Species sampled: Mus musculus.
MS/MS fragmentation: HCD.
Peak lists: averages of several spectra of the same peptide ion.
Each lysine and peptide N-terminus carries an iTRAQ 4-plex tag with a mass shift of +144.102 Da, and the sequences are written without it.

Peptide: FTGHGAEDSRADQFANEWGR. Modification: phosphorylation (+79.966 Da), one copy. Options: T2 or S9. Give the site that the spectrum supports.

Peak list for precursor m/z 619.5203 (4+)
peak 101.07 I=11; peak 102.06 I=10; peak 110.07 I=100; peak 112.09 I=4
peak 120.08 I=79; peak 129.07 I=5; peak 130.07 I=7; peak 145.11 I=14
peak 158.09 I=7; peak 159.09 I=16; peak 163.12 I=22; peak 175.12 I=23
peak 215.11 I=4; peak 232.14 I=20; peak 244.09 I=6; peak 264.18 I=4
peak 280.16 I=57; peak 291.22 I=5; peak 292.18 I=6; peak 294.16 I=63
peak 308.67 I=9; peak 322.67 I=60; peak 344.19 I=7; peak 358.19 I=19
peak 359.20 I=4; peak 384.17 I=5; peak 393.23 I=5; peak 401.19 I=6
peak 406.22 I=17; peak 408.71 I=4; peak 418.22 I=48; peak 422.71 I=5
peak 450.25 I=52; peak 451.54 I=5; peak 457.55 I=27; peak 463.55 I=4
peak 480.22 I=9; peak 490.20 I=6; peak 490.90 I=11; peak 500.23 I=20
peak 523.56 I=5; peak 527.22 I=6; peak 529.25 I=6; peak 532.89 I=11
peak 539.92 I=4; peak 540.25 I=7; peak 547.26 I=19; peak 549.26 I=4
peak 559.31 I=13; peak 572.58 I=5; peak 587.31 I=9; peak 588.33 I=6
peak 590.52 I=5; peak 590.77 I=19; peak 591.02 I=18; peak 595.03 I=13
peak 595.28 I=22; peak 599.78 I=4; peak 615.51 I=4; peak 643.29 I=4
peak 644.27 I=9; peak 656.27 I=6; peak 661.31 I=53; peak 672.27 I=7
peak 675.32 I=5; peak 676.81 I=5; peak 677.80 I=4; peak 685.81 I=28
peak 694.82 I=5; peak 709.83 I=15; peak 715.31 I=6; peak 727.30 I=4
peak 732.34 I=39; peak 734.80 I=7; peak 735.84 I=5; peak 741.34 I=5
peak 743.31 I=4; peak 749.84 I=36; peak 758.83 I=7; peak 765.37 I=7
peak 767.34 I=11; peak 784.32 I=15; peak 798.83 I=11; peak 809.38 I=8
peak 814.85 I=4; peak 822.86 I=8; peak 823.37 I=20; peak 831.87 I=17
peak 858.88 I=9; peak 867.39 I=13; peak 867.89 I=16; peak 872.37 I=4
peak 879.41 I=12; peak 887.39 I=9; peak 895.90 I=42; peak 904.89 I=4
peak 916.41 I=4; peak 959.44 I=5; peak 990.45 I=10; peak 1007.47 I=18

Site: S9. Peptide: FTGHGAEDS[Phospho]RADQFANEWGR. The ion evidence from b4^2+ at 294.16, b5^2+ at 322.67 and b3 at 450.25 matches a modified S9 and not a modification on T2.

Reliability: 0.99
Annotation: 110.07 Imm-H, 120.08 Imm-F, 294.16 b4^2+, 322.67 b5^2+, 661.31 y5, 450.25 b3, 418.22 y3, 895.90 y16-H3PO4^2+, 732.34 y6, 749.84 b13-H3PO4^2+, 685.81 b12-H3PO4^2+, 175.12 y1, 595.28 precursor-H3PO4^4+ 13C, 232.14 y2, 547.26 y4, 358.19 b6^2+, 1007.47 y8, 831.87 y14-H3PO4^2+, 867.89 y15-H3PO4^2+ 13C, 159.09 Imm-W, 709.83 y12-H3PO4^2+, 145.11 cleaved tag, 595.03 precursor-H3PO4^4+, 559.31 a4, 867.39 y15-H3PO4^2+, 879.41 y7, 798.83 b13^2+, 101.07 Imm-Q, 532.89 b13^3+, 767.34 y13-H3PO4^2+, 990.45 y8-NH3, 102.06 Imm-E, 480.22 b8^2+, 587.31 b4, 158.09 y1-NH3, 734.80 b12^2+, 292.18 b1, 529.25 y4-H2O, 244.09 int. DQ, 715.31 y6-NH3, 490.20 b12^3+, 401.19 y3-NH3, 675.32 y11^2+, 422.71 b7^2+, 129.07 int. GA, 393.23 b2, 112.09 Imm-R-NH3, 215.11 y2-NH3, 643.29 y5-H2O, 264.18 a1, 872.37 b14^2+